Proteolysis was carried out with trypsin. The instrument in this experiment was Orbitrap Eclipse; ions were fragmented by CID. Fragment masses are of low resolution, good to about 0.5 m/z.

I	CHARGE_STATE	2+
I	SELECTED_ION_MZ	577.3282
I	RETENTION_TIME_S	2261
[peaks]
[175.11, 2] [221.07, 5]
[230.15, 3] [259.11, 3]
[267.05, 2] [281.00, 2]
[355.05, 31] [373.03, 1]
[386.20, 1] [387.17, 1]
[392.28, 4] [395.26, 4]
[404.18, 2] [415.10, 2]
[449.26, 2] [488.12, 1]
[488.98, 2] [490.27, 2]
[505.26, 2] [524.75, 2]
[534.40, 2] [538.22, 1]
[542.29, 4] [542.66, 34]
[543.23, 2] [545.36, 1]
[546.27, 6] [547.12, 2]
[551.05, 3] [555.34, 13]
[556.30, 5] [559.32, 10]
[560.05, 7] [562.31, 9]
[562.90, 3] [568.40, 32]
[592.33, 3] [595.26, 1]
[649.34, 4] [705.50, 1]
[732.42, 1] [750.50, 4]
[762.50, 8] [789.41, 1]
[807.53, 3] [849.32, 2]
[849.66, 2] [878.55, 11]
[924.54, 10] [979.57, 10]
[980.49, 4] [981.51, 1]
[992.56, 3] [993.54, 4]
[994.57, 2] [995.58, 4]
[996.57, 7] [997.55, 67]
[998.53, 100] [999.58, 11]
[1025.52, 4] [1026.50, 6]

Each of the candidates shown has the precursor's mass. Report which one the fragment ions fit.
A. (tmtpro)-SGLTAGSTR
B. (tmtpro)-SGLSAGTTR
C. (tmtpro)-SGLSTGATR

Option C. Looking at matched b and y ions, we get 9 for A, 11 for B and 14 for C.

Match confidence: 0.99
Peaks accounted for: p-H2O^2+ at 568.40, b7 at 878.55, b8 at 979.57, b3 at 562.31, y8 at 762.50, b1 at 392.28, b4 at 649.34, b8 isotope at 980.49, b5 at 750.50, y6 at 592.33, b6 at 807.53, y2-NH3 at 259.11, y4 at 404.18, y1 at 175.11